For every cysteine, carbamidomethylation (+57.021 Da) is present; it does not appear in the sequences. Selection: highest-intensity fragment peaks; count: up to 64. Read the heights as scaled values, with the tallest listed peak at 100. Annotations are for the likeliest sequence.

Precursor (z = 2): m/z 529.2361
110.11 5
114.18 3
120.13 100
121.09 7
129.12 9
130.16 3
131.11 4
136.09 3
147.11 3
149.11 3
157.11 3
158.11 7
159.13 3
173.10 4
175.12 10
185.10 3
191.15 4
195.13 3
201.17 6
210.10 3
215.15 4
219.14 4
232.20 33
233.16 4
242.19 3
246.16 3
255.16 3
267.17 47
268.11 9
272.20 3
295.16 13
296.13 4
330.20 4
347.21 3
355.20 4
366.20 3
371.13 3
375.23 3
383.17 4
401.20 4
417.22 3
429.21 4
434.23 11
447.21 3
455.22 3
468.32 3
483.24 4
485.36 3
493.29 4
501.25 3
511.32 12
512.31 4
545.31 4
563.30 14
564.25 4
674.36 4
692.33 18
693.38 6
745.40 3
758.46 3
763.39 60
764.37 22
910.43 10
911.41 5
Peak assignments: 175.12 y1 +R, 232.20 y2 +G, 347.21 y3 +D, 434.23 y4 +S, 563.30 y5 +E, 692.33 y6 +E, 763.39 y7 +A, 910.43 y8 +F, 295.16 b2 +FF, 366.20 b3 +A, 157.11 y1-H2O, 158.11 y1-NH3, 215.15 y2-NH3, 330.20 y3-NH3, 417.22 y4-NH3, 545.31 y5-H2O, 674.36 y6-H2O, 745.40 y7-H2O, 267.17 a2, 564.25 y5+i, 764.37 y7+i, 911.41 y8+i
First choice: FFAEESDGR (0.99)
PTMs: none
Elemental formula: C46H64N12O17
Bonds covered: 8 of 8
Taxon: Trypanosoma brucei
Observed mass: 1056.458 Da
Order taken from the database: none

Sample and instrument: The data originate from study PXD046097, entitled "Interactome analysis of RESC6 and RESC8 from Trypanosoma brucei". The origin of the sample is Trypanosoma brucei. The sample: strain: procyclic form 29-13; material: mitochondrial extract; extract: streptavidin pulldown of biotinylated proteins; genotype: RESC6-TurboID, RESC14 RNAi. Digestion: trypsin. The spectra come from Orbitrap Fusion Lumos, and fragmentation was by HCD. Fragment tolerance: 0.5 m/z.